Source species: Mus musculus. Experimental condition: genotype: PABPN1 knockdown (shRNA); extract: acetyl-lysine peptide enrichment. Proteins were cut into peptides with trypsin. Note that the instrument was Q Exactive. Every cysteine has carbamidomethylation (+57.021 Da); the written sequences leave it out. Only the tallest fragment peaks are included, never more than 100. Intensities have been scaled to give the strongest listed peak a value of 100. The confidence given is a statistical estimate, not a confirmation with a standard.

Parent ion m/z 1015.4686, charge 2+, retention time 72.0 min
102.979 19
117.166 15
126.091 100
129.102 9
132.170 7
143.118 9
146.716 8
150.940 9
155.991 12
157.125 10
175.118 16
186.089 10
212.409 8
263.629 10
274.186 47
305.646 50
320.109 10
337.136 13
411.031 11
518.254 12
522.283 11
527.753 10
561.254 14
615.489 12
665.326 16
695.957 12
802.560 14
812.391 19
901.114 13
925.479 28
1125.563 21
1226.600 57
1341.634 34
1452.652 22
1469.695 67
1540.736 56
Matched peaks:
| m/z | ion |
|---|---|
| 126.091 | Imm-K(ac)-NH3 |
| 143.118 | Imm-K(ac) |
| 175.118 | y1 |
| 274.186 | y2 |
| 320.109 | b3 |
| 518.254 | y4 |
| 561.254 | b5 |
| 665.326 | y5 |
| 812.391 | y6 |
| 925.479 | y7 |
| 1125.563 | y9 |
| 1226.600 | y10 |
| 1341.634 | y11 |
| 1452.652 | y12-NH3 |
| 1469.695 | y12 |
| 1540.736 | y13 |
Leading candidate: MGMK(ac)AQDTAELFFEDVR, 0.99
Mods: acetylation on K4 | Elemental formula: C88H136N22O29S2 | Intensity explained: 67% | Cleavages seen: 12 of 16 | Organism: Mus musculus | Measured neutral mass: 2028.923 Da | Stretches of unproven order: M1-M3, A9-E10, E14-D15